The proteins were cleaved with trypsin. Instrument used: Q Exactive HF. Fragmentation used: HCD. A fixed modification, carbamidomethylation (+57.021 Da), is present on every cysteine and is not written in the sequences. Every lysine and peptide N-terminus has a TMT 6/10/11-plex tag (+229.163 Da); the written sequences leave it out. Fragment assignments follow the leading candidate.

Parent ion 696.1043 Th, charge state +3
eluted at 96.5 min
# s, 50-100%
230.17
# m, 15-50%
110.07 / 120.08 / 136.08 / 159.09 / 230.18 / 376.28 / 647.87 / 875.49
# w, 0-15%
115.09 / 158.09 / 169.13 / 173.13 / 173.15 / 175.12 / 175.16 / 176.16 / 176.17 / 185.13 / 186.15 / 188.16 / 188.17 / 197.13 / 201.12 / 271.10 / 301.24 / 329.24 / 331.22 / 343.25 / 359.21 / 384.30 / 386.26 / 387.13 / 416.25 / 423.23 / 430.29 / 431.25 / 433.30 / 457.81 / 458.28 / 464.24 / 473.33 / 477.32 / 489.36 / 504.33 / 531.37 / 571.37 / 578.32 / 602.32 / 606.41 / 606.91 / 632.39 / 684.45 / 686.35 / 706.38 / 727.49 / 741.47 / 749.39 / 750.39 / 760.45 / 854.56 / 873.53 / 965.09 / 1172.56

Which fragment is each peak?
y1 376.28
y2 489.36
y5 875.49
b1 359.21
b2 458.28
b3 571.37
b4 684.45
b5 741.47
b6 854.56
b7 2+ 606.41
a1 331.22
a2 430.29
int(PCE) 387.13
whole tag 230.17
b7 2+ 13C 606.91

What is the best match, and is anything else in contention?
- EVLLGLKPCEIK	very strong

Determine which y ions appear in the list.
y1, y2 and y5.

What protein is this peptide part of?
Rho guanine nucleotide exchange factor 12 (ARHGEF12, Q9NZN5), residues 776 to 787.

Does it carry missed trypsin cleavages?
No missed cleavages.